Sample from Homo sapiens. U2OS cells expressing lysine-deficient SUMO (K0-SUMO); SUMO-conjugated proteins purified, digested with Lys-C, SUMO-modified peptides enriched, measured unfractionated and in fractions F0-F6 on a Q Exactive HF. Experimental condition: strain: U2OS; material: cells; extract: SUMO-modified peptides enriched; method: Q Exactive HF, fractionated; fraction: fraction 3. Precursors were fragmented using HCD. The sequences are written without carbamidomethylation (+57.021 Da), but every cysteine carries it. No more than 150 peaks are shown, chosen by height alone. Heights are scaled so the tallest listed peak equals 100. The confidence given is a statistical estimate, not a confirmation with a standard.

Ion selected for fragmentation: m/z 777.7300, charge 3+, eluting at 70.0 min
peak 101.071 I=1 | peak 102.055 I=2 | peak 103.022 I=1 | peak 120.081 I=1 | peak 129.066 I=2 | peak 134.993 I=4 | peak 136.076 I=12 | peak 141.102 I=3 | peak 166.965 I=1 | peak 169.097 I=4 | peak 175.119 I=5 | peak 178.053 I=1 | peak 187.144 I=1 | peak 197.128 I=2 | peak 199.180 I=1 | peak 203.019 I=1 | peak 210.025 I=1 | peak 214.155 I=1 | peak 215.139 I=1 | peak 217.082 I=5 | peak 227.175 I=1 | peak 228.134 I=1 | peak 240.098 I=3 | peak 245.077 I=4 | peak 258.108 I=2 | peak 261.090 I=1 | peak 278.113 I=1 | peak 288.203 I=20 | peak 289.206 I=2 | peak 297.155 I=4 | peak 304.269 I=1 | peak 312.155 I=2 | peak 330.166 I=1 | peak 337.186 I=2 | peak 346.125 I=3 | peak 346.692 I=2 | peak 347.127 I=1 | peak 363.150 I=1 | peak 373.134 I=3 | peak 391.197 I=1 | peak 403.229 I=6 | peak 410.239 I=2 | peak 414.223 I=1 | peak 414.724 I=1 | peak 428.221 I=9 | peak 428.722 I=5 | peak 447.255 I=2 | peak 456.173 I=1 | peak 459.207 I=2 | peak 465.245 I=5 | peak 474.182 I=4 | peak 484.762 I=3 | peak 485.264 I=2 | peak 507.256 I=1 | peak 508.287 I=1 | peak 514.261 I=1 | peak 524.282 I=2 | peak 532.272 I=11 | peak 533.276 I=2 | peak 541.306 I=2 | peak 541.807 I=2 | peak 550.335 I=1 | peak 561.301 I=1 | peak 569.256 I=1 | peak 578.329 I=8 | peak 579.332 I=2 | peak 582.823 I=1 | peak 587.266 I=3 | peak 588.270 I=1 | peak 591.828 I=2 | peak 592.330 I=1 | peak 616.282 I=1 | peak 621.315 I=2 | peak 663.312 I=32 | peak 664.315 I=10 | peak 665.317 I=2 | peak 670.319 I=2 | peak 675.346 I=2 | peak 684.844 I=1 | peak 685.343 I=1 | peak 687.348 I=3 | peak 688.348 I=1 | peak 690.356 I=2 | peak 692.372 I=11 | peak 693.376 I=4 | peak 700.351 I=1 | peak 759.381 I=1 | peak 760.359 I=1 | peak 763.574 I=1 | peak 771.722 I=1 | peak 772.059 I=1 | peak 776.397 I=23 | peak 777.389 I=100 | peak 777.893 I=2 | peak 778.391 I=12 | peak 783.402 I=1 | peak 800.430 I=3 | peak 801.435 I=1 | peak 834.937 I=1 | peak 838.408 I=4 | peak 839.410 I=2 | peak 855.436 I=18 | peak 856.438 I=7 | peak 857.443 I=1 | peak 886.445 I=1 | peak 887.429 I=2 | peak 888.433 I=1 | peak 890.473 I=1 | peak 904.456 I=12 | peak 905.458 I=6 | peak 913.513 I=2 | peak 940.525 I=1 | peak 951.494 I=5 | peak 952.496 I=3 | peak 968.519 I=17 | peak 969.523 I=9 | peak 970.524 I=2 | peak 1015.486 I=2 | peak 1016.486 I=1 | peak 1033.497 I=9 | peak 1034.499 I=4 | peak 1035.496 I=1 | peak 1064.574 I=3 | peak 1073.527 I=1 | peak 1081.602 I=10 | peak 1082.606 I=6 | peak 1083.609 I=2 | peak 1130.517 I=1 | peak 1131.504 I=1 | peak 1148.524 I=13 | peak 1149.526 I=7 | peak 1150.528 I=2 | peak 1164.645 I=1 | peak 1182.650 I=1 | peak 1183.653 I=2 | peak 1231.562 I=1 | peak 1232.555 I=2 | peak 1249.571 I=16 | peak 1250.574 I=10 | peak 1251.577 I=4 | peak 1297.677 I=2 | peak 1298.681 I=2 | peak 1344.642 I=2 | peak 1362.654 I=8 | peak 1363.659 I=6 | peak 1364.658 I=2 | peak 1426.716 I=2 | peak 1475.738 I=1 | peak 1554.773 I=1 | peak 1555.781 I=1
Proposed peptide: PAPAQLNYLLTDEQIMEDLR at M+1, probability 0.90
PTMs: none | Monoisotopic mass: 2329.1624 Da | Share of listed intensity explained: 82% | Source protein: Sin3 histone deacetylase corepressor complex component SDS3 (SUDS3, Q9H7L9) | Residues: 202-221 | Protein's organism: Homo sapiens | Measured neutral mass: 2330.168 Da (M+1 peak)
Fragment annotation:
101.07  Imm-Q
102.06  Imm-E
136.08  Imm-Y
141.10  a2
169.10  b2
175.12  y1
187.14  LT-CO internal
197.13  LT-H2O internal
199.18  LL-CO internal
215.14  LT internal
217.08  TD internal
227.18  LL internal
228.13  LN internal
240.10  EQ-H2O internal
245.08  DE internal
258.11  EQ internal
261.09  ME internal
278.11  NY internal
288.20  y2
289.21  y2 isotope
297.16  PAQ internal
312.16  LTD-H2O internal
330.17  LTD internal
337.19  b4
346.13  TDE internal
347.13  TDE internal isotope
373.13  DEQ internal
391.20  LNY internal
403.23  y3
410.24  PAQL internal
459.21  LTDE internal
465.25  b5
474.18  TDEQ internal
514.26  y4-H2O
524.28  PAQLN internal
532.27  y4
533.28  y4 isotope
550.34  a6
561.30  b6-NH3
578.33  b6
579.33  b6 isotope
616.28  y10-H2O 2+
663.31  y5
664.32  y5 isotope
665.32  y5 2nd isotope
675.35  b7-NH3
687.35  PAQLNY internal
688.35  PAQLNY internal isotope
692.37  b7
693.38  b7 isotope
777.39  prec 3+
838.41  b8-NH3
839.41  b8-NH3 isotope
855.44  b8
856.44  b8 isotope
857.44  b8 2nd isotope
886.45  y7-H2O
887.43  y7-NH3
888.43  y7-NH3 isotope
904.46  y7
905.46  y7 isotope
940.53  a9
951.49  b9-NH3
952.50  b9-NH3 isotope
968.52  b9
969.52  b9 isotope
970.52  b9 2nd isotope
1015.49  y8-H2O
1016.49  y8-H2O isotope
1033.50  y8
1034.50  y8 isotope
1035.50  y8 2nd isotope
1064.57  b10-NH3
1081.60  b10
1082.61  b10 isotope
1083.61  b10 2nd isotope
1130.52  y9-H2O
1131.50  y9-NH3
1148.52  y9
1149.53  y9 isotope
1150.53  y9 2nd isotope
1164.65  b11-H2O
1182.65  b11
1183.65  b11 isotope
1231.56  y10-H2O
1232.56  y10-NH3
1249.57  y10
1250.57  y10 isotope
1251.58  y10 2nd isotope
1297.68  b12
1298.68  b12 isotope
1344.64  y11-H2O
1362.65  y11
1363.66  y11 isotope
1364.66  y11 2nd isotope
1426.72  b13
1475.74  y12
1554.77  b14
1555.78  b14 isotope